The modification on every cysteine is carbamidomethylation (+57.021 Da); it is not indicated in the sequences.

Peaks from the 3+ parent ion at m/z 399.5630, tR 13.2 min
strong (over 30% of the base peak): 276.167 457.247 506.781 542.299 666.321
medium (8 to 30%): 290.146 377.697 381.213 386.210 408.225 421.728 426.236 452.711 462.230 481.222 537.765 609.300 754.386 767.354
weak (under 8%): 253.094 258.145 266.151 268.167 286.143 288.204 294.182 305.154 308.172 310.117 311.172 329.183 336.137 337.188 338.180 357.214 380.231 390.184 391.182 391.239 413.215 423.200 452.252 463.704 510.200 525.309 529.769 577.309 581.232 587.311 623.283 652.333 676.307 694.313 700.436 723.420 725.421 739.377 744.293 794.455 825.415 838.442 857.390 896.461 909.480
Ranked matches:
- LAVAAPVREDR, probability 0.99
Modified residues: none | Calculated mass: 1195.6673 Da | Cleavages seen: 6 of 10 | Neutral mass: 1195.667 Da | Residues whose order the peaks leave open: P6-E9, D10-R11
What each peak is: int. APV 268.167, y2 290.146, y6-NH3(2+) 377.697, y6(2+) 386.210, y7-NH3(2+) 413.215, y7(2+) 421.728, y8(2+) 457.247, y9(2+) 506.781, y10(2+) 542.299, y6-NH3 754.386, y7-NH3 825.415, y8-NH3 896.461
Probably mixed in: EKPAVLGHDEAAYAK (4+, m/z 400.46): b2 258.145, y3 381.213, b4 426.236, y4 452.252, y6 652.333, y7 767.354

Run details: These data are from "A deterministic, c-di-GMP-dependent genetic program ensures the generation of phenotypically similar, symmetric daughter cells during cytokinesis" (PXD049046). Origin (species): Myxococcus xanthus. Sample conditions: material: cells; treatment: biotin 100 µM and cephalexin 35 µg/ml; time: 4 h; medium: 1% CTT liquid medium; extract: streptavidin enrichment of biotinylated proteins, on-bead tryptic digest. Protease used: trypsin. MS/MS on Orbitrap Exploris 480, fragmentation by HCD.